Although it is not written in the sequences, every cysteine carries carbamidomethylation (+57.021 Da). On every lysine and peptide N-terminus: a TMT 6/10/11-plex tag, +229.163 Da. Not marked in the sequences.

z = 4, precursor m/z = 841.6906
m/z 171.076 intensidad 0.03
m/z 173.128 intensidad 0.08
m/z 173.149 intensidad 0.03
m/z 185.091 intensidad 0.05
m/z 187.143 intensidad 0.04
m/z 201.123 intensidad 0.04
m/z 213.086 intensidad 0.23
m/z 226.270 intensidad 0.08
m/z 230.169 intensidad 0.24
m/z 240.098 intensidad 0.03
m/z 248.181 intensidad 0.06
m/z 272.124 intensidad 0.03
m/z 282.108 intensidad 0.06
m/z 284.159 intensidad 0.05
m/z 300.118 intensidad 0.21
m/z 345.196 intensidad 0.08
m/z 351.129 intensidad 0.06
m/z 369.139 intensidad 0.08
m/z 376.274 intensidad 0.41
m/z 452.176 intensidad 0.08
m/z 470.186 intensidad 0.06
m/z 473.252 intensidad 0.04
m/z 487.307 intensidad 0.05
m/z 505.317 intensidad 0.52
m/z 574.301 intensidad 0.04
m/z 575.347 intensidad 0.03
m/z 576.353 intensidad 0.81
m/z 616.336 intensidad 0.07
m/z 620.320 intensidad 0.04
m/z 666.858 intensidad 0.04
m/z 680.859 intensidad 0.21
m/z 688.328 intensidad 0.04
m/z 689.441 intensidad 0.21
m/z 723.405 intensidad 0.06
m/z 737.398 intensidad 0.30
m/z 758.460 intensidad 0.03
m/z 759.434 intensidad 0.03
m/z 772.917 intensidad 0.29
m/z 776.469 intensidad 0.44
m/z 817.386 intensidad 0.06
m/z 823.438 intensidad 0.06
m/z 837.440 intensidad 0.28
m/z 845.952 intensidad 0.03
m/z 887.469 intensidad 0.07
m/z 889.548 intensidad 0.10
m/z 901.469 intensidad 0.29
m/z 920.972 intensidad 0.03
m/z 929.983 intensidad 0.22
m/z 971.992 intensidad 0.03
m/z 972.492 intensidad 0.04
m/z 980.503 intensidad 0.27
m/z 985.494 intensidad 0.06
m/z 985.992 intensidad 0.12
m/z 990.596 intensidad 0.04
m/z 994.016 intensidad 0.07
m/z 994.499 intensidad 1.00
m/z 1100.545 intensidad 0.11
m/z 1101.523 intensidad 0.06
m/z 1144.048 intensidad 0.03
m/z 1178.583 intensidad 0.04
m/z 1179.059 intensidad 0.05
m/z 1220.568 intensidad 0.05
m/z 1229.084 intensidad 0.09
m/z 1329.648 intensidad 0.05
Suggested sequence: DQTNEGKELAEQGEPDSSTLSLAEK
How sure: 0.99
Other contenders: nothing close
Precursor error: +1.0 ppm; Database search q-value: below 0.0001; Residues the ladder does not order: N4-E5, G6-K7, P15-D16
Annotated peaks:
173.128  LS-28 internal
185.091  PD-28 internal
201.123  LS internal
213.086  PD internal
230.169  tag ion
282.108  PDS-18 internal
300.118  PDS internal
345.196  b1
376.274  y1
473.252  b2
487.307  y2-18
505.317  y2
574.301  b3
576.353  y3
616.336  b7^2+
680.859  b8^2+
689.441  y4
737.398  b9^2+
758.460  y5-18
772.917  b10^2+
776.469  y5
817.386  b5
837.440  b11^2+
889.548  y6
901.469  b12^2+
920.972  b13-18^2+
929.983  b13^2+
985.494  b14-18^2+
985.992  b14-17^2+
990.596  y7
994.499  b14^2+
1100.545  b16^2+
1144.048  b17^2+
1179.059  b18-17^2+
1229.084  b19-18^2+
1329.648  b21-17^2+

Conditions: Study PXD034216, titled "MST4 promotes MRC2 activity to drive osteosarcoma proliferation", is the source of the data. Sample organism: Homo sapiens. The sample: strain: SaOS-2; material: osteosarcoma cells; tmt mix: MST4 overexpression and empty vector control, three replicates each. enzyme=trypsin. MS2 spectra: HCD, acquired on Orbitrap Fusion.